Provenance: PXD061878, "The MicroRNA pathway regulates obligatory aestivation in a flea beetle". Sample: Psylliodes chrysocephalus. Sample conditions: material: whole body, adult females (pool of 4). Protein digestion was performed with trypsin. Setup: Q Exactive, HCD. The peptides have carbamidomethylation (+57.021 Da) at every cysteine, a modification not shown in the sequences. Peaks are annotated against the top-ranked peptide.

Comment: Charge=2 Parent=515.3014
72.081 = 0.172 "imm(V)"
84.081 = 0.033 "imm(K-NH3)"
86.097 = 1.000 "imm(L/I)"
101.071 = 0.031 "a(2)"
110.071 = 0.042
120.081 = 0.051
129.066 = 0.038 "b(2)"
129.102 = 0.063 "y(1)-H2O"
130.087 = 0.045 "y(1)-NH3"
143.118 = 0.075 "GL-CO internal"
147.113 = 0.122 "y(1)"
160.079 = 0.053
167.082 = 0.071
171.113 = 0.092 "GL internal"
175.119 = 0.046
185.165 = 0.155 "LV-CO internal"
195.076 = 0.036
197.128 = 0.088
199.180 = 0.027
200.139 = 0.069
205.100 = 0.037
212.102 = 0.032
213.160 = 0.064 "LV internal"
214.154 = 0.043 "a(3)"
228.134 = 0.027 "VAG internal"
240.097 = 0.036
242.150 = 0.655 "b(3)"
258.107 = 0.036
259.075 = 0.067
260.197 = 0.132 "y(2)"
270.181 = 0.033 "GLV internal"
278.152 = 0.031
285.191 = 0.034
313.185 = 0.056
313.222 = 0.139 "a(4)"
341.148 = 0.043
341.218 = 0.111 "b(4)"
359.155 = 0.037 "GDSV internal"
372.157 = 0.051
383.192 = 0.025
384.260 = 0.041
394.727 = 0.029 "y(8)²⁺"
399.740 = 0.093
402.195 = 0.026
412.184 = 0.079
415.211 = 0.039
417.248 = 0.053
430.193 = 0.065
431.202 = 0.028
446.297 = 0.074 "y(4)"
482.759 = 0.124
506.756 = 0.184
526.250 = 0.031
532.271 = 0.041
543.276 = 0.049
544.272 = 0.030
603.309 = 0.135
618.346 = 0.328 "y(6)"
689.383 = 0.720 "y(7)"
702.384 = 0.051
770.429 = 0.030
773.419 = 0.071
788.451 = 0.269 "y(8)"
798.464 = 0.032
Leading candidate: AGLVAGDSVIK
ID confidence: near certain, 99%
Modifications: none
Precursor mass error: +1.6 ppm
Bonds covered: 7 of 10
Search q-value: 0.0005
Species: Psylliodes chrysocephalus
Neutral mass: 1028.588 Da